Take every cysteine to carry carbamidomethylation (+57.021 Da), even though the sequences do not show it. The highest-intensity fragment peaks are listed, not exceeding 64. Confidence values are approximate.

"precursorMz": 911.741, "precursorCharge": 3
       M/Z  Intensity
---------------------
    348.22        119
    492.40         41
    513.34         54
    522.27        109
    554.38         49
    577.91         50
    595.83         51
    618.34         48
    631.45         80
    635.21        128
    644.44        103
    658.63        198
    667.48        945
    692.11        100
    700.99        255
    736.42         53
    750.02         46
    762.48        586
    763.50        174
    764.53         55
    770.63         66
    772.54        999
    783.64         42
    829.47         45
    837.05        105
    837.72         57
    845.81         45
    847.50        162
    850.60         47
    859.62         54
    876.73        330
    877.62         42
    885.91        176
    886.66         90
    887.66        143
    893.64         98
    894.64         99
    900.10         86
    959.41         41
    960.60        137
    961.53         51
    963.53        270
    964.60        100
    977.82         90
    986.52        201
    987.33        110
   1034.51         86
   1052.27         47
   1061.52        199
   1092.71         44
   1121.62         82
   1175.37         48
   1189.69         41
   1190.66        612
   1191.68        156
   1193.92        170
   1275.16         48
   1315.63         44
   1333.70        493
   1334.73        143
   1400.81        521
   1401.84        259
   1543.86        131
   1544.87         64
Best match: R(+10.01)DYGESELTEPLPDSASNPDSDYR(+10.01)
Reliability: confident
Calculated mass: 2732.1952 Da
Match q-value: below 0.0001
Protein match: Uncharacterized hydrolase SAV2581 (SAV2581, Q99R57)
Location: 54-77
Organism: Staphylococcus aureus
Residues the ladder does not order: R1-E5, S6-E7, P13-D14, S17-N18, P19-D20, S21-D22, Y23-R24
Interpreted peaks: y14 2+ = 772.54; y12 2+ = 667.48; b10 = 1190.66; y6 = 762.48; b12 = 1400.81; y12 = 1333.70; y8 = 963.53; b12 13C = 1401.84; b12 2+ = 700.99; b18 2+ = 986.52; b9 = 1061.52; y12-H2O 2+ = 658.63; b16 2+ = 885.91; y6 13C = 763.50; b22 2+ = 1193.92; b7 = 847.50; b10 13C = 1191.68; y12 13C = 1334.73; y16 2+ = 887.66; b8 = 960.60; y14 = 1543.86; y2 = 348.22; y15 2+ = 837.05; b11 2+ = 644.44; y8 13C = 964.60; b12-H2O 2+ = 692.11; b18-H2O 2+ = 977.82; y9 = 1034.51; y10 = 1121.62; b5 = 631.45; y14 13C = 1544.87; b8 13C = 961.53; b10 2+ = 595.83; y19 2+ = 1052.27; b15 2+ = 850.60; b7-H2O = 829.47; y12-H2O = 1315.63; b20 2+ = 1092.71

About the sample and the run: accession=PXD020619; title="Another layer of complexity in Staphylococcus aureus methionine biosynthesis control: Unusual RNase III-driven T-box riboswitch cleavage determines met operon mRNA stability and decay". Organism(s): Staphylococcus aureus subsp. aureus str. Newman. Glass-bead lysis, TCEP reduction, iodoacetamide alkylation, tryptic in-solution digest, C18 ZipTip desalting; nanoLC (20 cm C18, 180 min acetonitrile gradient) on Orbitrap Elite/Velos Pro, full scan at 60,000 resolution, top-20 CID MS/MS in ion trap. Cleavage enzyme: trypsin. Which fragmentation method? CID. Fragment m/z values are accurate only to about 0.5.